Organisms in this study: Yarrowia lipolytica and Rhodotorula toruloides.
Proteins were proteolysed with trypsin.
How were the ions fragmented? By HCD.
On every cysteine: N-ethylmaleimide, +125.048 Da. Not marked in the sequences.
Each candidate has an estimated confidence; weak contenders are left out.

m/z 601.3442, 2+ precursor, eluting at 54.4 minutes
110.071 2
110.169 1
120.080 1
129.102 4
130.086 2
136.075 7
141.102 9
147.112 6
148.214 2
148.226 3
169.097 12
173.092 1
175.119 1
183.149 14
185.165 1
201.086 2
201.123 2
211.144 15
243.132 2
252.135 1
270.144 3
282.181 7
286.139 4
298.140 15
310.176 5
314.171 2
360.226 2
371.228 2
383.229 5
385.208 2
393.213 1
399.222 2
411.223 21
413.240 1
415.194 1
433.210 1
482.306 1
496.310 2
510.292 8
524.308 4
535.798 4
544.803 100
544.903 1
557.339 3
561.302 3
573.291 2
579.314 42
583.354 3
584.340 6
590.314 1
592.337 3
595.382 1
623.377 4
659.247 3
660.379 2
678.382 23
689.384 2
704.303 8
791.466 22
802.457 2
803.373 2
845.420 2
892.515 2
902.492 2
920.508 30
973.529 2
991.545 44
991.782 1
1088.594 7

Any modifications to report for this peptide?
No.

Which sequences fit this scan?
LPAEIVPATYK
Conf.: confident, 99%
Other possibilities: -

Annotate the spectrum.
[(147.11, "y(1)"), (310.18, "y(2)"), (579.31, "y(5)"), (678.38, "y(6)"), (920.51, "y(8)"), (991.55, "y(9)"), (1088.59, "y(10)"), (544.80, "y(10)^2"), (211.14, "b(2)"), (282.18, "b(3)"), (411.22, "b(4)"), (524.31, "b(5)"), (623.38, "b(6)"), (791.47, "b(8)"), (892.52, "b(9)"), (129.10, "y(1)-H2O"), (130.09, "y(1)-NH3"), (561.30, "y(5)-H2O"), (902.49, "y(8)-H2O"), (973.53, "y(9)-H2O"), (535.80, "y(10)-H2O^2"), (393.21, "b(4)-H2O"), (183.15, "a(2)"), (383.23, "a(4)"), (496.31, "a(5)"), (595.38, "a(6)"), (592.34, "precursor-H2O^2"), (141.10, "internal-PA-CO"), (169.10, "internal-PA"), (173.09, "internal-AT"), (201.09, "internal-AE"), (243.13, "internal-EI"), (252.14, "internal-PAT-H2O"), (270.14, "internal-PAT"), (298.14, "internal-PAE"), (314.17, "internal-AEI"), (413.24, "internal-AEIV"), (433.21, "internal-PATY"), (510.29, "internal-PAEIV"), (136.08, "imm. Y")]

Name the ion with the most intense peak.
Identity of m/z 544.803: y(10)^2 - the last 10 residues (PAEIVPATYK), charge 2+.

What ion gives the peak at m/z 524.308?
The peak at m/z 524.308 is assigned to b(5), which represents the first 5 residues (LPAEI), charge 1+.

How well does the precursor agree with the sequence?
The calculated m/z equals 601.3450; accordingly, the error equals -1.3 ppm.